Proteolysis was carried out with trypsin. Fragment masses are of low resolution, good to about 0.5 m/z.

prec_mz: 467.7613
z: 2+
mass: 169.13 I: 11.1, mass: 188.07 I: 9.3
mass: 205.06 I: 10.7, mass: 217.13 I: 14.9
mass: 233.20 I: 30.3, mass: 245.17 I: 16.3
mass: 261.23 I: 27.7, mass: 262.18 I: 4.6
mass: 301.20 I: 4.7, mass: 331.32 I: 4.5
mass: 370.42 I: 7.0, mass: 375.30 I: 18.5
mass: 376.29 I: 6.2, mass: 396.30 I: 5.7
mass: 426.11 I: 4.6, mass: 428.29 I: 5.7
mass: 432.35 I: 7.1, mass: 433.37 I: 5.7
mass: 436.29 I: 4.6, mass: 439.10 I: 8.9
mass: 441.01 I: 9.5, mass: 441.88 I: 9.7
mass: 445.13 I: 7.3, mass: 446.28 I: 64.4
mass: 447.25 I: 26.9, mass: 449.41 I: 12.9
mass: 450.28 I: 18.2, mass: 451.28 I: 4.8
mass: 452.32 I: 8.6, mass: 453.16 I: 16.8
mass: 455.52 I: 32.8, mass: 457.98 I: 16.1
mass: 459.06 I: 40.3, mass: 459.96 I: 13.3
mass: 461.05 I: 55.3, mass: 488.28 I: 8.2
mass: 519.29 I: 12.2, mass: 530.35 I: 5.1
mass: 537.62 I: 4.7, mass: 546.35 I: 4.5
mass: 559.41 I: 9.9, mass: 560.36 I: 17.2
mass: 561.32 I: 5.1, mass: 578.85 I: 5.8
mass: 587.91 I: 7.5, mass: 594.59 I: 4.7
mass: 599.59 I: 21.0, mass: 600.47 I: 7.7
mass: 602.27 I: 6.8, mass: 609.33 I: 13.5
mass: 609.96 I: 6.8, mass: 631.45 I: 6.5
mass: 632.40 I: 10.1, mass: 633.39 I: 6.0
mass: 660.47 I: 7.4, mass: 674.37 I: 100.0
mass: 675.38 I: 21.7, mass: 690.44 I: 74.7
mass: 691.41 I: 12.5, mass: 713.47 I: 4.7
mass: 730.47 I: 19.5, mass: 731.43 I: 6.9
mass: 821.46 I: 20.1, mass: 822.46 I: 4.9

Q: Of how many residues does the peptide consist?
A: Length: 7 residues.

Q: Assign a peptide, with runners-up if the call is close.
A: IFNINKW, 0.99

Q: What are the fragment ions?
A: 205.06 is y1; 233.20 is a2; 261.23 is b2; 375.30 is b3; 376.29 is b3 isotope; 447.25 is y3; 459.06 is precursor-H2O^2; 488.28 is b4; 560.36 is y4; 561.32 is y4 isotope; 602.27 is b5; 674.37 is y5; 675.38 is y5 isotope; 713.47 is b6-NH3; 730.47 is b6; 731.43 is b6 isotope; 821.46 is y6; 822.46 is y6 isotope

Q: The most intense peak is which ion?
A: The peak at m/z 674.37 belongs to y5, i.e. the last 5 residues (NINKW), charge 1+.